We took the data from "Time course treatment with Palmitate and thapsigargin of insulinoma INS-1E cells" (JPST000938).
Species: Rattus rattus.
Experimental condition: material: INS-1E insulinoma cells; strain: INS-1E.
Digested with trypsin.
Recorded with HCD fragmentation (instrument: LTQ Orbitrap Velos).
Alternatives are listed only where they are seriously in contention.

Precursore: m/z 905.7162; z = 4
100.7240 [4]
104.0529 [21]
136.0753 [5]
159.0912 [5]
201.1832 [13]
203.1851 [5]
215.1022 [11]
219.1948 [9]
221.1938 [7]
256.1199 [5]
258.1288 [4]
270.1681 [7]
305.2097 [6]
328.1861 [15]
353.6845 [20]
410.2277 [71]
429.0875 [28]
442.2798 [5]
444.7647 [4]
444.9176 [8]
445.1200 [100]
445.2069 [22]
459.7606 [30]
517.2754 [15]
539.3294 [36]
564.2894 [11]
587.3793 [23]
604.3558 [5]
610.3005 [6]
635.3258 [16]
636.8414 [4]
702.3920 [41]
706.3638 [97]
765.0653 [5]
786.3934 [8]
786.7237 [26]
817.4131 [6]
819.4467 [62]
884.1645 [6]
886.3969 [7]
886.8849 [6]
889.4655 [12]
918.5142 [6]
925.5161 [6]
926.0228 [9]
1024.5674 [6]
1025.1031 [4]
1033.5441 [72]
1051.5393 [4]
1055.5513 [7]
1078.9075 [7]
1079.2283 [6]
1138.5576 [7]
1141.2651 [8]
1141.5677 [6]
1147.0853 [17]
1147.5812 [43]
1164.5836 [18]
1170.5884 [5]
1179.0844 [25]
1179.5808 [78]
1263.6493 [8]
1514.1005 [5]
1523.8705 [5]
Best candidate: (+304.21)-SGDAAIVDMVPGK(+304.21)PM(+15.99)C(+57.02)VESFSDYPPLGR
Reliability: high
Not ruled out: -
Molecular formula: C144[13C]14H251N39[15N]2O49S3
Theoretical neutral mass: 3618.7982 Da
Cleavages seen: 15 of 27
Measured neutral mass: 3618.836 Da
Peak labels: {"104.0529": "M immonium", "136.0753": "Y immonium", "215.1022": "VD internal", "270.1681": "y5^2+", "305.2097": "cleaved tag", "328.1861": "IVD internal", "442.2798": "y4", "445.2069": "VDMV internal", "539.3294": "y5", "564.2894": "b3", "587.3793": "PGK(+304.21) internal", "635.3258": "b4", "702.3920": "y6", "706.3638": "b5", "786.3934": "y18^3+", "817.4131": "y7", "819.4467": "b6", "918.5142": "b7", "925.5161": "b13^2+", "926.0228": "b13^2+ M+1", "1033.5441": "b8", "1051.5393": "y9", "1138.5576": "y10", "1147.0853": "y18-64^2+", "1147.5812": "y18-64^2+ M+1", "1164.5836": "b9", "1170.5884": "y18-17^2+", "1179.0844": "y18^2+", "1263.6493": "b10"}